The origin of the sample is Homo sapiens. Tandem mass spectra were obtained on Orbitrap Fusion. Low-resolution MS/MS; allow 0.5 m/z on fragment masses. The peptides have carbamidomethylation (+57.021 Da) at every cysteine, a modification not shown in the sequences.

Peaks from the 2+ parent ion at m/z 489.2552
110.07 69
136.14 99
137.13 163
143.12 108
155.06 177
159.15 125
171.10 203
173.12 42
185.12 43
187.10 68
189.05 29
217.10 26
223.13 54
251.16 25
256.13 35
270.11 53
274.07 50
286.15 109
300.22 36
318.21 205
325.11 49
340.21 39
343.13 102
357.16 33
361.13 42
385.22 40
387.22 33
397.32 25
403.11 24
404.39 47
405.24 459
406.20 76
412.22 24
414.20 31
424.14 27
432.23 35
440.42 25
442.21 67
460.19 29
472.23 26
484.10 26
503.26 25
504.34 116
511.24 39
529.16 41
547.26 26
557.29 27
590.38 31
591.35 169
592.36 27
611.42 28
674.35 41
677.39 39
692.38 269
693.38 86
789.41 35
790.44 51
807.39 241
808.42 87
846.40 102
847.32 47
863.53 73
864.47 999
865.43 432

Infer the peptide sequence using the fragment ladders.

A neutral mass of 976.496 Da follows from the precursor at m/z 489.2552 with charge 2+.

Start at 19.018 (water plus a proton) and follow the y series from the C-terminus:
y 155.06: +136.04 = a gap, left open
y 318.21: +163.15 = Y
y 405.24: +87.03 = S
y 504.34: +99.10 = V
y 591.35: +87.01 = S
y 692.38: +101.03 = T
y 807.39: +115.01 = D
y 864.47: +57.08 = G
The last y ion falls 113.03 short of MH+, which corresponds to L/I

With a proton (1.007) as the starting point, the b ladder from the N-terminus reads:
b2 171.10: +170.09 = a gap that could be A + V, or G + L/I
b3 286.15: +115.05 = D

Reading, N- to C-terminus: LGDTSVSY[136.04] (unresolved stretches are given as masses). L is written for L/I.

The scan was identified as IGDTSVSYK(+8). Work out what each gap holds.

K(+8) weighs 136.109, for the gap of 136.04.
Peptide mass: 976.496 Da (calculated).

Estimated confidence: 0.99
Fragment assignments: imm Y at 136.14 | y1-H2O at 137.13 | a2 at 143.12 | y1 at 155.06 | b2 at 171.10 | b3 at 286.15 | y2-H2O at 300.22 | y2 at 318.21 | y3 at 405.24 | y3 isotope at 406.20 | y4 at 504.34 | y5 at 591.35 | y5 isotope at 592.36 | y6-H2O at 674.35 | y6 at 692.38 | y6 isotope at 693.38 | y7-H2O at 789.41 | y7-NH3 at 790.44 | y7 at 807.39 | y7 isotope at 808.42 | y8-H2O at 846.40 | y8 at 864.47 | y8 isotope at 865.43